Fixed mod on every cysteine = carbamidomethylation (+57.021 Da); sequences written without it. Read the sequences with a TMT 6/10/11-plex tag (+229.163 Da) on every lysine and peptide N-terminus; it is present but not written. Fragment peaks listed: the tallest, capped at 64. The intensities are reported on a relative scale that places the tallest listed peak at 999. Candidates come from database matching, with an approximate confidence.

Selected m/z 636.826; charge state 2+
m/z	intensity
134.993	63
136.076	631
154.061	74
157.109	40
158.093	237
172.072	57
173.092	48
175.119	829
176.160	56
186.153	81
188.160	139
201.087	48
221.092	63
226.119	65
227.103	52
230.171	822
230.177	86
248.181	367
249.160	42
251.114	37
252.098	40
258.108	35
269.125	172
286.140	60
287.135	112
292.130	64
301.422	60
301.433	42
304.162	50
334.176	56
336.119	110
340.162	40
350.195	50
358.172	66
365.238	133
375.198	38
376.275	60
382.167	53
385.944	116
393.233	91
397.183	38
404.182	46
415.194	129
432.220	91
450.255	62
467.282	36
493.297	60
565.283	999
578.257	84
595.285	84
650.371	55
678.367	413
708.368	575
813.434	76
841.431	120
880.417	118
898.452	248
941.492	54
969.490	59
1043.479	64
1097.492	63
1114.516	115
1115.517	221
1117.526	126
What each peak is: 136.076 [imm(Y)], 157.109 [y1-H2O], 158.093 [y1-NH3], 173.092 [internal AE-CO], 175.119 [y1], 201.087 [internal AE], 221.092 [internal YG], 230.171 [tag ion], 258.108 [internal GAE], 286.140 [internal GDL], 287.135 [y2-NH3], 292.130 [internal YGA], 304.162 [y2], 334.176 [internal LYG], 358.172 [y3-NH3], 365.238 [a1], 375.198 [y3], 393.233 [b1], 415.194 [y4-NH3], 432.220 [y4], 450.255 [b2], 565.283 [b3], 578.257 [y5-NH3], 595.285 [y5], 650.371 [a4], 678.367 [b4], 708.368 [y6], 813.434 [a5], 841.431 [b5], 880.417 [y8], 898.452 [b6], 941.492 [a7], 969.490 [b7]
Best candidate: YGDLYGAER
Confidence: 0.99
Molecular formula: C54[13C]4H86N13[15N]O18 | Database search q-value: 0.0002 | Source protein: Ryanodine receptor 3 (Ryr3, A2AGL3) | Position in protein: 4555-4563 | Protein's organism: Mus musculus | Measured neutral mass: 1271.637 Da | Residues the ladder does not order: none

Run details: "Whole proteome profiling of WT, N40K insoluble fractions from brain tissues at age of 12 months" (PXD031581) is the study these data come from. Source organism: Mus musculus. Experimental condition: run type: fraction series; material: hippocampus; time: 12 months of age; extract: RIPA-insoluble fraction (8 M urea, 2% SDS); tmt mix: wild type and N40K transgenic; fraction: 35. Proteins were cut into peptides with trypsin. The peptide ions were fragmented by HCD; the mass spectrometer was Q Exactive HF.